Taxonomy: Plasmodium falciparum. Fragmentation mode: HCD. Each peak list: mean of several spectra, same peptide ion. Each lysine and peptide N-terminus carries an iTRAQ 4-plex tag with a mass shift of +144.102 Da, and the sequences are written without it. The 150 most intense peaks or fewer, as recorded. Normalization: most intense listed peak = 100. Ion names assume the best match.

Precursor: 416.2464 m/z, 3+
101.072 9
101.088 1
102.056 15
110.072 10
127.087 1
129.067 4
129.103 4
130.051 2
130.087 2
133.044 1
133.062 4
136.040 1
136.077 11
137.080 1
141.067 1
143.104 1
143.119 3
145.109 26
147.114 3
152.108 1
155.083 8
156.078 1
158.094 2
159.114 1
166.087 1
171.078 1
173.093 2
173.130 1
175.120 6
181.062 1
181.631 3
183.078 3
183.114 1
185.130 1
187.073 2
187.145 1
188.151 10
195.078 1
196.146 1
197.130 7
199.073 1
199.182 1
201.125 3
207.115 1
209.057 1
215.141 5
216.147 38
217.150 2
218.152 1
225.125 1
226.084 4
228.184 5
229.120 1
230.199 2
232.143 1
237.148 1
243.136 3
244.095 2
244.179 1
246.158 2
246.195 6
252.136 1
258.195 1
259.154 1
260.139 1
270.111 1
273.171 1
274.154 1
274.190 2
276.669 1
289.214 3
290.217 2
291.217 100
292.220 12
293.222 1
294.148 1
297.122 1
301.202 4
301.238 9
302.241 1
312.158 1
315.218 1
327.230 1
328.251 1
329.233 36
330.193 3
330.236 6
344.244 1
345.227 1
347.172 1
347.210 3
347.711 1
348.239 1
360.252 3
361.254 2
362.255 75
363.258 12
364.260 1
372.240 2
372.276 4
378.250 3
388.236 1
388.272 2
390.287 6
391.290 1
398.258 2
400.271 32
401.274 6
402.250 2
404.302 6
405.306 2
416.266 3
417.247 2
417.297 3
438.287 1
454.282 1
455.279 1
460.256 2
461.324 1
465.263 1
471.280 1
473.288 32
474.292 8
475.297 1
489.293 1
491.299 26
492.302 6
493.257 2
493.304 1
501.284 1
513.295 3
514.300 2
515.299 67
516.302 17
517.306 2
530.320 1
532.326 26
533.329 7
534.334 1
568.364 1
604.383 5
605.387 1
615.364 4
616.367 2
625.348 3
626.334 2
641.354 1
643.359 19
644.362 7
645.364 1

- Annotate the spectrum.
  291.217 y1, 362.255 y2, 181.631 y2++, 491.299 y3, 604.383 y4, 216.147 b1, 329.233 b2, 400.271 b3, 515.299 b4, 643.359 b5, 274.190 y1-NH3, 344.244 y2-H2O, 345.227 y2-NH3, 473.288 y3-H2O, 237.148 y3-H2O++, 625.348 b5-H2O, 626.334 b5-NH3, 188.151 a1, 301.238 a2, 372.276 a3, 615.364 a5, 185.130 internal-IA, 187.073 internal-AD, 215.141 internal-LE-CO, 225.125 internal-LE-H2O, 243.136 internal-LE, 244.095 internal-DQ, 101.072 imm(Q), 102.056 imm(E), 145.109 intact tag, 217.150 b1 13C, 292.220 y1 13C, 293.222 y1 13C2, 302.241 a2 13C, 330.236 b2 13C, 363.258 y2 13C, 364.260 y2 13C2, 401.274 b3 13C, 474.292 y3-H2O 13C, 475.297 y3-H2O 13C2, 492.302 y3 13C, 493.304 y3 13C2, 516.302 b4 13C, 517.306 b4 13C2, 605.387 y4 13C, 616.367 a5 13C, 644.362 b5 13C, 645.364 b5 13C2

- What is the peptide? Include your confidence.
    AIADQLEAK [high, 99%]

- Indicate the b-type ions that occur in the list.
  b1, b2, b3, b4 and b5.